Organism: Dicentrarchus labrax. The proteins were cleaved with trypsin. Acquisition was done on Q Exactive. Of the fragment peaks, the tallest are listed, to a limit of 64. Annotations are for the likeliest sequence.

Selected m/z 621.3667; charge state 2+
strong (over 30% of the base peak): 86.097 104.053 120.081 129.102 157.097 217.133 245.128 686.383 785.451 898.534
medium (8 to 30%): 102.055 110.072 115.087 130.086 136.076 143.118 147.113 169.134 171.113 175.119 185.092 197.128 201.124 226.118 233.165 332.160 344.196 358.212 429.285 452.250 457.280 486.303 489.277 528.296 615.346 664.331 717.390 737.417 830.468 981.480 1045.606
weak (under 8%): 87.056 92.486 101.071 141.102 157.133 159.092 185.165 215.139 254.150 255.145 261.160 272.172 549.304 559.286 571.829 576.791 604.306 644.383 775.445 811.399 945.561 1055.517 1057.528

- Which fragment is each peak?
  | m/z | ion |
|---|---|
| 175.119 | y_1 |
| 272.172 | y_2 |
| 486.303 | y_4 |
| 615.346 | y_5 |
| 686.383 | y_6 |
| 785.451 | y_7 |
| 898.534 | y_8 |
| 1045.606 | y_9 |
| 571.829 | y_10^2+ |
| 197.128 | b_2 |
| 344.196 | b_3 |
| 457.280 | b_4 |
| 255.145 | y_2-NH3 |
| 169.134 | a_2 |
| 429.285 | a_4 |
| 143.118 | internal-VA-CO |
| 171.113 | internal-VA |
| 215.139 | internal-TL |
| 217.133 | internal-PF-CO |
| 233.165 | internal-FL-CO |
| 245.128 | internal-PF |
| 261.160 | internal-FL |
| 358.212 | internal-PFL |
| 86.097 | imm. L/I |
| 102.055 | imm. E |
| 120.081 | imm. F |

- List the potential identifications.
  VPFLVAETLPR (confidence 99%)